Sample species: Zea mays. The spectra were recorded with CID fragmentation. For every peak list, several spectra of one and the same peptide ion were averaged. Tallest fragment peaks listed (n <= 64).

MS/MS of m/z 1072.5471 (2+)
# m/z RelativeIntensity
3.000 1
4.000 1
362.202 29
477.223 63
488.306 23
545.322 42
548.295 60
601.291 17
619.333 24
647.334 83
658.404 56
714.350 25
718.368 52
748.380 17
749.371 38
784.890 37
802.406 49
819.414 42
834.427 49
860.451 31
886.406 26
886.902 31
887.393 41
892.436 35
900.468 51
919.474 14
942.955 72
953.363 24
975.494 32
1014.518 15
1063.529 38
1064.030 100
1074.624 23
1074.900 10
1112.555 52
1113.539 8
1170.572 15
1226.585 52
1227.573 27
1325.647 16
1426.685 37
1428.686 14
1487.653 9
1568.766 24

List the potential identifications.
FITDVAATVNHDSDIGDLLK [0.99]

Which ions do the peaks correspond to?
1064.03 [parent-17^2+], 647.33 [b6], 942.96 [b18^2+], 477.22 [b4], 658.40 [y6], 718.37 [b7], 1226.59 [y11], 1112.56 [y10], 900.47 [b9-18], 834.43 [y16^2+], 819.41 [b8], 545.32 [y5], 887.39 [b17^2+ iso2], 1063.53 [parent-18^2+], 749.37 [y14^2+], 1426.69 [y13], 784.89 [y15^2+], 975.49 [y9], 886.90 [b17^2+ iso1], 860.45 [y8], 362.20 [b3], 1227.57 [y11 iso1], 886.41 [b17^2+], 1568.77 [y15], 619.33 [a6], 488.31 [y4], 1325.65 [y12], 1014.52 [b10-18]

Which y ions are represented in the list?
y4, y5, y6, y8, y9, y10, y11, y12, y13, y14, y15 and y16.

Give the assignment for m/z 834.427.
Peak at m/z 834.427, assigned y16^2+: the last 16 residues (VAATVNHDSDIGDLLK), charge 2+.

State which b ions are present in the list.
b3, b4, b6, b7, b8, b17 and b18.